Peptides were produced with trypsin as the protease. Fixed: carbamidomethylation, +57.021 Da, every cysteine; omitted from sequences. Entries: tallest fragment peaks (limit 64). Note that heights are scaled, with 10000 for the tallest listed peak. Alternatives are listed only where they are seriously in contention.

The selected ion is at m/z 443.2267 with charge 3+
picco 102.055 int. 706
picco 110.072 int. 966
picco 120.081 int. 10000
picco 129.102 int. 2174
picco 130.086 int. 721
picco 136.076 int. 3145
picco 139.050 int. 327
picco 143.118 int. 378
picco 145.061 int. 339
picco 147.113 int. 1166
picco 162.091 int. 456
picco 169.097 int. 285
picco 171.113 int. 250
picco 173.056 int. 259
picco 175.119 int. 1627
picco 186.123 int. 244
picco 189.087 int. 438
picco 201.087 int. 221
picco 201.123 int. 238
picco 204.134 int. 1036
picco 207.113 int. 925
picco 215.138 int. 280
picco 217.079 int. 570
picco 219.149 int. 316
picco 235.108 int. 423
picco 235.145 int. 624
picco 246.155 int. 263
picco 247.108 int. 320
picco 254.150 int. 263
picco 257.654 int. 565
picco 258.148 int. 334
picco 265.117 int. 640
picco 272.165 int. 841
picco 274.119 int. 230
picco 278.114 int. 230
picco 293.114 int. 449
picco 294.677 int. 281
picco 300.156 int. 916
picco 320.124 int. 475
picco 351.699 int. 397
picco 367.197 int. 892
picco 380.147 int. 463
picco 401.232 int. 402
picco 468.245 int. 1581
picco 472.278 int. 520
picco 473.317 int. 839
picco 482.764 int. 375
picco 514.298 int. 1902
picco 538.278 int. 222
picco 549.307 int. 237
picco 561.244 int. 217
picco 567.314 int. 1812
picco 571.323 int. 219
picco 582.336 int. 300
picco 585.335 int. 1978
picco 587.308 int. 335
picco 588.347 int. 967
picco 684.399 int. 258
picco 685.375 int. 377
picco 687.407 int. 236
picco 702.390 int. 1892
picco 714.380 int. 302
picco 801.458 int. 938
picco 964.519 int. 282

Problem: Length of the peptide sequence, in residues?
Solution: Length: 11 residues.

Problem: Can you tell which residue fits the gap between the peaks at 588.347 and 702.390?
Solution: Peak-to-peak difference 114.043; matches asparagine (N), residue mass 114.043.

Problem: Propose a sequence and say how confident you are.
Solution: FSEYVNN[Deamidated]GLKR [very high, 99%]

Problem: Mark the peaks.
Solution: 102.06 -> Imm-E, 120.08 -> Imm-F, 136.08 -> Imm-Y, 143.12 -> internal GL-CO, 145.06 -> internal N[Deamidated]G-CO, 171.11 -> internal GL, 173.06 -> internal N[Deamidated]G, 175.12 -> y1, 207.11 -> a2, 235.11 -> b2, 265.12 -> internal EY-CO, 293.11 -> internal EY, 294.68 -> y5++, 351.70 -> y6++, 380.15 -> internal SEY, 401.23 -> y7++, 473.32 -> y4, 482.76 -> y8++, 538.28 -> y9-H2O++, 571.32 -> y5-NH3, 588.35 -> y5, 702.39 -> y6, 801.46 -> y7, 964.52 -> y8

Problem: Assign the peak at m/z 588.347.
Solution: m/z 588.347 is due to y5, that is, the last 5 residues (NGLKR), charge 1+.

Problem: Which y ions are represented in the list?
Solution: y1, y4, y5, y6, y7 and y8.